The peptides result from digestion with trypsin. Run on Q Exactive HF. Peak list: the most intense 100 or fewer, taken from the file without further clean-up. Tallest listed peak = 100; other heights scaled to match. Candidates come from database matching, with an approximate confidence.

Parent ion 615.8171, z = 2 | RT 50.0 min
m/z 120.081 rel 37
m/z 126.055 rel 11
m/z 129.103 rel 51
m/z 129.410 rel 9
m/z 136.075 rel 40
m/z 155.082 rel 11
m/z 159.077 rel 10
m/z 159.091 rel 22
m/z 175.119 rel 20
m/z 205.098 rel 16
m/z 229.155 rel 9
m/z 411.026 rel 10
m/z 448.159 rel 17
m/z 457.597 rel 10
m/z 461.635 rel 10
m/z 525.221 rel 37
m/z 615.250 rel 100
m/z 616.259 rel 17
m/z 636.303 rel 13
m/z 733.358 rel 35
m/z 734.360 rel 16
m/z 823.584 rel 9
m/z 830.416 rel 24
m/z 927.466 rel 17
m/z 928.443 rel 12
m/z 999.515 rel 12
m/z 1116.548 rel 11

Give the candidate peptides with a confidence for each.
FGVPPPFQGER (secure, 99%)

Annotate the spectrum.
120.081 (immonium F), 175.119 (y1), 205.098 (b2), 636.303 (y5), 733.358 (y6), 734.360 (y6 isotope), 830.416 (y7), 927.466 (b9)

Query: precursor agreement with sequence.
Taking 615.8169 as the calculated m/z, the error equals +0.3 ppm.

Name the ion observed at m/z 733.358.
Peak m/z 733.358 -> y6: the last 6 residues (PFQGER), charge 1+.